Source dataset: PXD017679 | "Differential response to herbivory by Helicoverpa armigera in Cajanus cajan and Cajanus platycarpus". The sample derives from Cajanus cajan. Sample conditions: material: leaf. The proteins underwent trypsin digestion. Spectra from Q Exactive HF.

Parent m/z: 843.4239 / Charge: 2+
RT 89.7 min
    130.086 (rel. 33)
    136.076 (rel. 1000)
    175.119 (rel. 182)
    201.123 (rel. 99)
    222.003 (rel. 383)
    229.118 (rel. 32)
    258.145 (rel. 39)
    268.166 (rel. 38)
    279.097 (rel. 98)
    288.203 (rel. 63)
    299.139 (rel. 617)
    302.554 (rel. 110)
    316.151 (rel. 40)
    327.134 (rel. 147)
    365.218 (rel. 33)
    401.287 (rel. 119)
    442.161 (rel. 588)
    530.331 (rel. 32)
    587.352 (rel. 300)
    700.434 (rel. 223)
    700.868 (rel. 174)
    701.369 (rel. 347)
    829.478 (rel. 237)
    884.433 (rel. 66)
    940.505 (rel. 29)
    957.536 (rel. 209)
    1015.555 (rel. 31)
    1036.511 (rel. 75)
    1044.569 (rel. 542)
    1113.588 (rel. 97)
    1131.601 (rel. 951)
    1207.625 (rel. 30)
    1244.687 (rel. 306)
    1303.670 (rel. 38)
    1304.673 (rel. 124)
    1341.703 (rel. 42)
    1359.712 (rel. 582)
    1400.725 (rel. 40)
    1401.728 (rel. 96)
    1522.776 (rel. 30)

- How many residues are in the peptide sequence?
  14 residues.

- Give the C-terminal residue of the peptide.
  R, arginine.

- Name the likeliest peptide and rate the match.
  YYDLSSQEIGELIR
Confidence: 99%

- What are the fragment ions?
  136.076 = Imm-Y, 175.119 = y1, 201.123 = internal LS, 229.118 = internal DL, 279.097 = internal YD, 288.203 = y2, 299.139 = a2, 316.151 = internal DLS, 327.134 = b2, 401.287 = y3, 442.161 = b3, 530.331 = y4, 587.352 = y5, 700.434 = y6, 829.478 = y7, 940.505 = y8-NH3, 957.536 = y8, 1044.569 = y9, 1113.588 = y10-H2O, 1131.601 = y10, 1244.687 = y11, 1341.703 = y12-H2O, 1359.712 = y12, 1522.776 = y13

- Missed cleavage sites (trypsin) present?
  The peptide contains none.